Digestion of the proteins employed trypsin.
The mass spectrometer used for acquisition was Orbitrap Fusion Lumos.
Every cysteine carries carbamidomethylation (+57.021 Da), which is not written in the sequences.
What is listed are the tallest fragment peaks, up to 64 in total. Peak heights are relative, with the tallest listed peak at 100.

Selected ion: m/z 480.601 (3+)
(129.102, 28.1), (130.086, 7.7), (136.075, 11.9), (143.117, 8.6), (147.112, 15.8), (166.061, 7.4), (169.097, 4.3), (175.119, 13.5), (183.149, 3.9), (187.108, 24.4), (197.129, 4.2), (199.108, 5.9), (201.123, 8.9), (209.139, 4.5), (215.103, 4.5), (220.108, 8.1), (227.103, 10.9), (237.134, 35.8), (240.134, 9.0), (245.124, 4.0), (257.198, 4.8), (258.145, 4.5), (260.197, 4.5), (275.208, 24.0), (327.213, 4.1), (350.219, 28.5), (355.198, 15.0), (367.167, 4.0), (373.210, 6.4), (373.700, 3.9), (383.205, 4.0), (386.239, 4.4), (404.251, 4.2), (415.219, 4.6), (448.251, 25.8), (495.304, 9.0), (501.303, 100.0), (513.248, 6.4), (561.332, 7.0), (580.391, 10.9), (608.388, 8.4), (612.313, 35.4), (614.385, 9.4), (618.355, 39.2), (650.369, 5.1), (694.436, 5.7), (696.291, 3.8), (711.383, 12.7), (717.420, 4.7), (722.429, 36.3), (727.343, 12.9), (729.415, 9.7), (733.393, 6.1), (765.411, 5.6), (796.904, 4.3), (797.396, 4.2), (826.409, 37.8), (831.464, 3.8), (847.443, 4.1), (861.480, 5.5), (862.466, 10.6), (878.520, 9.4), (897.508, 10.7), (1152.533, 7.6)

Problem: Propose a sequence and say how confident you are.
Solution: VHLFDVDIPEKK
Est. probability: 0.99
Lower-ranked matches: none found

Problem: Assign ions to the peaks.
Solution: {"y1-H2O": 129.102, "y1-NH3": 130.086, "y1": 147.112, "internal DV-CO": 187.108, "internal PE-CO": 199.108, "a2": 209.139, "internal DV": 215.103, "internal PE": 227.103, "b2": 237.134, "internal EK-H2O": 240.134, "y2-H2O": 257.198, "internal EK": 258.145, "y2": 275.208, "b3": 350.219, "internal PEK": 355.198, "y3-H2O": 386.239, "y3": 404.251, "y4": 501.303, "internal HLFD": 513.248, "b5": 612.313, "y5": 614.385, "b6": 711.383, "y6": 729.415, "b7": 826.409}

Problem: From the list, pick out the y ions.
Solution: y1, y2, y3, y4, y5 and y6.

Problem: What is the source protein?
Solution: Nitrilase and fragile histidine triad fusion protein NitFhit (g.22834, A0A1B6F7C5, Cuerna arida), residues 152 to 163.

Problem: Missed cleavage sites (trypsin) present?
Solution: Count: 1. Location: after K11.

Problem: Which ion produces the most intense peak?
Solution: The peak at m/z 501.303 belongs to y4, i.e. the last 4 residues (PEKK), charge 1+.